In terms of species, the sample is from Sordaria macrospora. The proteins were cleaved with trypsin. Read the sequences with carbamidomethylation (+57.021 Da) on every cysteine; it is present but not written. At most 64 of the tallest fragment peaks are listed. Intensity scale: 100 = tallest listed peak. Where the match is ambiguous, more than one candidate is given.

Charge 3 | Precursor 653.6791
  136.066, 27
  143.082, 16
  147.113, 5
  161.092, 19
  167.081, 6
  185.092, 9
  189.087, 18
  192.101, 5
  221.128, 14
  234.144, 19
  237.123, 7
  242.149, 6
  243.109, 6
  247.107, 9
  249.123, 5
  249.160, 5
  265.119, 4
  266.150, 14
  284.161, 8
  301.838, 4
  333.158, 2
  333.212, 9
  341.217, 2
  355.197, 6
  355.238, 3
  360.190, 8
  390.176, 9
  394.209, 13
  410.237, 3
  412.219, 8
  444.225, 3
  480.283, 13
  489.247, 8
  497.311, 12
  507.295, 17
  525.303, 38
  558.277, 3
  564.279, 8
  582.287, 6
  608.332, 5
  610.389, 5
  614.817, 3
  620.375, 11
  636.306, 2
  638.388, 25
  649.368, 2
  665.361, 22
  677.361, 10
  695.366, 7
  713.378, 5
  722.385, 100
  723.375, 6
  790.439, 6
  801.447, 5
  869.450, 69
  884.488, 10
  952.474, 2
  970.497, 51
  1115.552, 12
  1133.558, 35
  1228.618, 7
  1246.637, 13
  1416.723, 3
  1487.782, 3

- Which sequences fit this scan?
  STPSVAGIIYTFGGQFVSK
ID confidence: 99%

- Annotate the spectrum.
  y1+ +K 147.11
y2+ +S 234.14
y3+ +V 333.21
y4+ +F 480.28
y5+ +Q 608.33
y6+ +G 665.36
y7+ +G 722.39
y8+ +F 869.45
y9+ +T 970.50
y10+ +Y 1133.56
y11+ +I 1246.64
y14+ +AGI 1487.78
b2+ +ST 189.09
b8+ 713.38
y9-H2O+ 952.47
y10-H2O+ 1115.55
y10-H2O++ 558.28
y11-H2O+ 1228.62
y11-H2O++ 614.82
b7-H2O+ 582.29
b8-H2O+ 695.37
a2+ 161.09
internal PS-H2O 167.08
internal PS 185.09
internal TF-CO 221.13
internal YT-CO 237.12
internal AGI 242.15
internal GGQ 243.11
internal YT-H2O 247.11
internal TF 249.12
internal YT 265.12
internal PSV-H2O 266.15
internal PSV 284.16
internal GQF 333.16
internal VAGI 341.22
internal PSVA 355.20
internal FGGQ 390.18
internal PSVAG 412.22
internal PSVAGI 525.30

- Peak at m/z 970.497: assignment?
  m/z 970.497 is due to y9+, that is, the last 9 residues (TFGGQFVSK), charge 1+.

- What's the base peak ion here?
  The peak at m/z 722.385 is y7+: the last 7 residues (GGQFVSK), charge 1+.